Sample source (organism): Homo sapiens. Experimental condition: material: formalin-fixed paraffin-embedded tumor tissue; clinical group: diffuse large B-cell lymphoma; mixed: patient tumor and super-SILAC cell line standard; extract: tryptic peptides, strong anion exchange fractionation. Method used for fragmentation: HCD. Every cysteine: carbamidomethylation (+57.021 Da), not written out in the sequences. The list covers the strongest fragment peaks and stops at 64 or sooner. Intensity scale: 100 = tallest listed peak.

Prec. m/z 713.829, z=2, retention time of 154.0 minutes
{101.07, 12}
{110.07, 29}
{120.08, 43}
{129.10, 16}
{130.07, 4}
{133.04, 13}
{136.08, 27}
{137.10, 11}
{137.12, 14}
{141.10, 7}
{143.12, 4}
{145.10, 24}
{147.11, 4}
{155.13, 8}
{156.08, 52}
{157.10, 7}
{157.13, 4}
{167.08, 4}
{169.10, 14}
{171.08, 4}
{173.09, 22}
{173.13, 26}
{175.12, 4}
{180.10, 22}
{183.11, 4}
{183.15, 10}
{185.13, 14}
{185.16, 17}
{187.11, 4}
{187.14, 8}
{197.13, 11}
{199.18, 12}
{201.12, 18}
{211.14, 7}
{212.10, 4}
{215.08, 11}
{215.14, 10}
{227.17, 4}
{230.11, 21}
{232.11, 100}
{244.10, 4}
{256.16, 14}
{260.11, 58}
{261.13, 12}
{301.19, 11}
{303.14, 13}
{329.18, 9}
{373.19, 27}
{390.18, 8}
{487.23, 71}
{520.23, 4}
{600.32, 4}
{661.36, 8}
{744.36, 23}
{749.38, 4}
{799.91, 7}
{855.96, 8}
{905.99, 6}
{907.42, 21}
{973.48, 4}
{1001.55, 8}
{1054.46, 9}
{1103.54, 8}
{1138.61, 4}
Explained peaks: [(156.08, "y1 +H"), (303.14, "y2 +F"), (390.18, "y3 +S"), (487.23, "y4 +P"), (600.32, "y5 +L"), (744.36, "y7 +GS"), (907.42, "y8 +Y"), (1054.46, "y9 +M[Oxidation]"), (260.11, "b2 +CV"), (373.19, "b3 +L"), (520.23, "b4 +M[Oxidation]"), (1103.54, "y10-CH4SO"), (973.48, "b9-CH4SO"), (133.04, "a1"), (232.11, "a2"), (173.13, "int SL-CO"), (183.11, "int SL-H2O"), (183.15, "int LP-CO"), (201.12, "int SL"), (211.14, "int LP"), (261.13, "int LM[Oxidation]"), (110.07, "imm H"), (120.08, "imm F"), (136.08, "imm Y")]
Candidate sequences:
- CVLM[Oxidation]YGSLPSFH, probability 0.99
Modified residues: oxidation on M4; Matched intensity: 61%; Bond coverage: 9 of 11; Measured neutral mass: 1425.643 Da